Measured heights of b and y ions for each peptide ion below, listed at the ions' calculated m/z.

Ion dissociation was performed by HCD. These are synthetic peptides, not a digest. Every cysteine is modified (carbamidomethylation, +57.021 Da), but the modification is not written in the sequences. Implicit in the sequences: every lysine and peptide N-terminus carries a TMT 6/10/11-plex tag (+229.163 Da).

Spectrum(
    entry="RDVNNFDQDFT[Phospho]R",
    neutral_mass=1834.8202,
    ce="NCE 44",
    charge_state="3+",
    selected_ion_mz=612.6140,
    mass_to_charge=np.array([175.119, 193.639, 251.153, 252.104, 300.687, 357.708, 386.271, 414.730, 488.264, 501.298, 545.778, 600.367, 609.807, 667.320, 714.410, 828.453, 1090.548]),
    h=np.array([60, 20, 88, 3, 7, 37, 10, 63, 17, 17, 100, 9, 9, 29, 15, 20, 7]),
    ann=["y(1)", "b(1)^2", "b(2)^2", "y(3)^2", "b(3)^2", "b(4)^2", "b(1)", "b(5)^2", "b(6)^2", "b(2)", "b(7)^2", "b(3)", "b(8)^2", "b(9)^2", "b(4)", "b(5)", "b(7)"]
)

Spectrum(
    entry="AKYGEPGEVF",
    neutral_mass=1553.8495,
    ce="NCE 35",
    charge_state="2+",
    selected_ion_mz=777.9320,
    mass_to_charge=np.array([166.086, 265.155, 301.207, 504.300, 548.271, 552.826, 581.337, 645.858, 658.465, 695.393, 821.529, 878.550, 1007.593, 1161.667, 1290.709]),
    h=np.array([6, 6, 4, 50, 9, 9, 21, 100, 5, 17, 3, 5, 18, 1, 4]),
    ann=["y(1)", "y(2)", "b(1)", "b(5)^2", "y(5)", "b(6)^2", "b(7)^2", "b(8)^2", "b(2)", "b(9)^2", "b(3)", "b(4)", "b(5)", "b(7)", "b(8)"]
)

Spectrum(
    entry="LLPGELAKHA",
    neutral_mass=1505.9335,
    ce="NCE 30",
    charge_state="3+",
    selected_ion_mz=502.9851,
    mass_to_charge=np.array([227.114, 292.690, 328.208, 343.254, 384.750, 456.338, 526.309, 582.851, 584.372, 610.413, 640.921, 655.409, 739.455, 768.493, 852.539, 923.576]),
    h=np.array([66, 14, 20, 14, 31, 49, 14, 5, 25, 16, 100, 21, 56, 5, 9, 5]),
    ann=["y(2)", "y(3)^2", "y(4)^2", "b(1)", "y(5)^2", "b(2)", "y(8)^2", "y(9)^2", "y(3)", "b(4)", "b(8)^2", "y(4)", "b(5)", "y(5)", "b(6)", "b(7)"]
)

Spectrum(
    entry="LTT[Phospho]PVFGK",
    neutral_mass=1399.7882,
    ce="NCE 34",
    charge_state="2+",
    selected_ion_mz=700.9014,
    mass_to_charge=np.array([343.254, 376.276, 433.297, 444.302, 580.366, 625.316, 679.434, 776.487, 821.437, 968.506, 1058.548]),
    h=np.array([31, 14, 16, 15, 21, 6, 4, 100, 2, 2, 2]),
    ann=["b(1)", "y(1)", "y(2)", "b(2)", "y(3)", "b(3)", "y(4)", "y(5)", "b(5)", "b(6)", "y(7)"]
)

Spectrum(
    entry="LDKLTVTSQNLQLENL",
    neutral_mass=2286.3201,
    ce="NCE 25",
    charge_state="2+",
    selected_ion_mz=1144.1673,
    mass_to_charge=np.array([246.145, 343.254, 375.187, 458.281, 488.271, 616.330, 658.913, 722.942, 729.414, 779.964, 815.539, 836.506, 843.457, 900.535, 928.623, 957.077, 971.516, 1021.599, 1029.671, 1058.548, 1078.620, 1128.739, 1159.595, 1229.787, 1316.819, 1444.878, 1558.921, 1672.005, 1800.063, 1830.053]),
    h=np.array([6, 3, 2, 15, 5, 7, 1, 3, 2, 17, 3, 33, 2, 100, 7, 70, 1, 93, 5, 2, 46, 13, 4, 7, 2, 5, 4, 5, 2, 2]),
    ann=["y(2)", "b(1)", "y(3)", "b(2)", "y(4)", "y(5)", "b(8)^2", "b(9)^2", "y(6)", "b(10)^2", "b(3)", "b(11)^2", "y(7)", "b(12)^2", "b(4)", "b(13)^2", "y(8)", "b(14)^2", "b(5)", "y(9)", "b(15)^2", "b(6)", "y(10)", "b(7)", "b(8)", "b(9)", "b(10)", "b(11)", "b(12)", "y(14)"]
)

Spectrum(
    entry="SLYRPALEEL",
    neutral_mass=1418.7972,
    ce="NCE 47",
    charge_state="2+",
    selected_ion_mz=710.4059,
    mass_to_charge=np.array([132.102, 261.145, 317.202, 390.187, 423.755, 430.286, 459.274, 503.271, 515.816, 574.308, 580.337, 593.350, 644.859, 671.361, 749.451, 827.462, 846.503, 990.525, 1103.609]),
    h=np.array([21, 3, 60, 3, 2, 100, 5, 3, 2, 3, 4, 43, 1, 8, 2, 3, 2, 5, 5]),
    ann=["y(1)", "y(2)", "b(1)", "y(3)", "b(5)^2", "b(2)", "b(6)^2", "y(4)", "b(7)^2", "y(5)", "b(8)^2", "b(3)", "b(9)^2", "y(6)", "b(4)", "y(7)", "b(5)", "y(8)", "y(9)"]
)

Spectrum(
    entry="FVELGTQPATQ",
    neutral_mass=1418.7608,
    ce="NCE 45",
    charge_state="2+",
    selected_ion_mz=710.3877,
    mass_to_charge=np.array([147.076, 248.124, 377.239, 416.214, 476.307, 605.350, 718.434, 775.455, 876.503, 1004.561]),
    h=np.array([51, 35, 63, 7, 42, 100, 29, 30, 9, 4]),
    ann=["y(1)", "y(2)", "b(1)", "y(4)", "b(2)", "b(3)", "b(4)", "b(5)", "b(6)", "b(7)"]
)